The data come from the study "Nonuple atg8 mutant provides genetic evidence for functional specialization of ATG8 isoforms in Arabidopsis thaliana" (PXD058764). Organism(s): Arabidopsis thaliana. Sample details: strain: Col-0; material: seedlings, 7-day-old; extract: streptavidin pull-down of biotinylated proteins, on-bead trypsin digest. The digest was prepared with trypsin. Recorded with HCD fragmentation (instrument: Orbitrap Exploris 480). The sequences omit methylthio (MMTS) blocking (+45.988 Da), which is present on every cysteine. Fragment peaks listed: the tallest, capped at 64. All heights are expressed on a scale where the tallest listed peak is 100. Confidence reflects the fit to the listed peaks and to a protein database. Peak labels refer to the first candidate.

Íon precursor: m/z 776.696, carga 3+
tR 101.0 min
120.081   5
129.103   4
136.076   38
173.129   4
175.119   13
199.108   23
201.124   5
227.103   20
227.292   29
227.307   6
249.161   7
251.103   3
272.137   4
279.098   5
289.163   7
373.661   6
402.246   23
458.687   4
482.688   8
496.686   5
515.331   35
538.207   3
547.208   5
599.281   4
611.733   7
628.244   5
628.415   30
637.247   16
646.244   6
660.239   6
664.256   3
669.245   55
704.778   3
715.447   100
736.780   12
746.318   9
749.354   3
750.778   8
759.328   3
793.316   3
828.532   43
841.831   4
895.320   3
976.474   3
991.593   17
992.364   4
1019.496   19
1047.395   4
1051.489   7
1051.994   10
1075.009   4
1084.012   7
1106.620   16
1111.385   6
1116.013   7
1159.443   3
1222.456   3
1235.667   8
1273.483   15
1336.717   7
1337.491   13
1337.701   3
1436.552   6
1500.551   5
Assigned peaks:
ion	m/z
y1	175.119
y2	289.163
y3	402.246
y4	515.331
y5	628.415
y6	715.447
y7	828.532
y8	991.593
y9	1106.620
y10	1235.667
y11	1336.717
y17(2+)	1051.489
y18(2+)	1116.013
b2	227.103
b5	599.281
b6	746.318
b6(2+)	373.661
b8	992.364
b8(2+)	496.686
b9(2+)	547.208
b10	1222.456
b10(2+)	611.733
b11	1337.491
b11(2+)	669.245
b12	1500.551
b12(2+)	750.778
y2-NH3	272.137
y17-CH4SO(2+)	1019.496
y18-CH4SO(2+)	1084.012
b9-H2O(2+)	538.207
b11-CH4SO	1273.483
b11-H2O(2+)	660.239
b12-CH4SO	1436.552
b14-H2O(2+)	841.831
a2	199.108
internal LS-CO	173.129
internal LS	201.124
internal DY-CO	251.103
internal DY	279.098
imm. Y	136.076
y17(2+)+i	1051.994
Top hit: PESERM[+15.9949]PCTEDYLSLILNR (confidence 99%)
Formula: C97H158N26O34S3; Explained intensity: 81%; Cleavages seen: 15 of 18; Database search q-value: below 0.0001; Organism: Bos taurus; Neutral mass: 2327.066 Da